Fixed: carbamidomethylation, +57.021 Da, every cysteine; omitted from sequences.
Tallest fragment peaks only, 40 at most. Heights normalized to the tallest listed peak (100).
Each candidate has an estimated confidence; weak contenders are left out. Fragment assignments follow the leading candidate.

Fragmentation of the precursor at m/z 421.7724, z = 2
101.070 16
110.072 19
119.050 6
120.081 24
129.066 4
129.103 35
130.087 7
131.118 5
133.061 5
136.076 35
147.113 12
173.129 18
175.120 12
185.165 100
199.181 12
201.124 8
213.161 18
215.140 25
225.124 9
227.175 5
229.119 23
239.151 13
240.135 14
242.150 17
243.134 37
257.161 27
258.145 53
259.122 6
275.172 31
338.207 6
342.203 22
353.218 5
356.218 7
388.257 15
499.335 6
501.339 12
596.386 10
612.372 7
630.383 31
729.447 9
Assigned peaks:
y1: 147.113
y2: 275.172
y3: 388.257
y4: 501.339
y5: 630.383
y6: 729.447
b2: 213.161
b3: 342.203
y1-H2O: 129.103
y1-NH3: 130.087
y2-H2O: 257.161
y2-NH3: 258.145
y5-H2O: 612.372
a2: 185.165
internal LI-CO: 199.181
internal VE-CO: 201.124
internal EL-CO: 215.140
internal EL-H2O: 225.124
internal LI: 227.175
internal VE: 229.119
internal IQ: 242.150
internal EL: 243.134
internal ELI-H2O: 338.207
internal ELI: 356.218
immonium Q: 101.070
Candidate peptides:
1. LVELIQK, confident
Modifications: none; Chemical formula: C39H71N9O11; Calculated mass: 841.5273 Da; Explained intensity: 75%; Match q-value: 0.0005; Order taken from the database: none

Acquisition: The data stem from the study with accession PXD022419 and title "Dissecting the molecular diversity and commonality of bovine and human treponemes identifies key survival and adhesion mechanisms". Sample details: material: cell pellet. Protein digestion was performed with trypsin. Note that the instrument was Q Exactive.